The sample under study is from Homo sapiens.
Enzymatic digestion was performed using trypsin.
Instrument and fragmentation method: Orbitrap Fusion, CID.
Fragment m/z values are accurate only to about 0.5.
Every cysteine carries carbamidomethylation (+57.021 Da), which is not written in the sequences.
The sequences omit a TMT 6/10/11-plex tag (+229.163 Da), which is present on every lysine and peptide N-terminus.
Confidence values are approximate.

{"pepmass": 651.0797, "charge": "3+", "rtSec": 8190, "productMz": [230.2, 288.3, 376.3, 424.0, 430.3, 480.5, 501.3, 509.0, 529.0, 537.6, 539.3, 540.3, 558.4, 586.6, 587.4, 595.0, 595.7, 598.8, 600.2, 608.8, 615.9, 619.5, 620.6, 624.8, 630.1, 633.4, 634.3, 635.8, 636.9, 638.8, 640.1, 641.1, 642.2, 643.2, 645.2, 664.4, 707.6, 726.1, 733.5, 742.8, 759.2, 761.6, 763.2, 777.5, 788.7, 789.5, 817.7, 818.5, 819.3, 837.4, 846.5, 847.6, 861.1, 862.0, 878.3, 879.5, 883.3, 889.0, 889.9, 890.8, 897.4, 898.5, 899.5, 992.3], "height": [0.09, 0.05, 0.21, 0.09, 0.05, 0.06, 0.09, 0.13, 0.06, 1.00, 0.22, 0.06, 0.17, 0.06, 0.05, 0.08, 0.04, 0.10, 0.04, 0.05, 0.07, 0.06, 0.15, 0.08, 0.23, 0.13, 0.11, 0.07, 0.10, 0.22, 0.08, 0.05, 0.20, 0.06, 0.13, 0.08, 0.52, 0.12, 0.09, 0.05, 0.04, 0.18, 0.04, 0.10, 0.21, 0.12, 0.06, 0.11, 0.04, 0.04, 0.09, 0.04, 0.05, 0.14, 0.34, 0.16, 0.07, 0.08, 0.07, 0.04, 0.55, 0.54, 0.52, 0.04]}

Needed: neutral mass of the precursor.
Neutral mass = 3 × (m/z − 1.00728) = 1950.217 Da.

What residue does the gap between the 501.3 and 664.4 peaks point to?
The gap equals 163.1 and corresponds to tyrosine (Y), which has a residue mass of 163.1.

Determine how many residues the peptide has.
Its length is 11 residues.

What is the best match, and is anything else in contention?
SLAYVDNILKK, 0.99

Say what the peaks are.
y1: 376.3
b2: 430.3
y4++: 480.5
b3: 501.3
y5++: 537.6
y6++: 595.0
b4: 664.4
y8++: 726.1
y2: 733.5
y9++: 761.6
b10++: 788.7
y10++: 818.5
y3: 846.5
y3 M+1: 847.6
b6: 878.3
b6 M+1: 879.5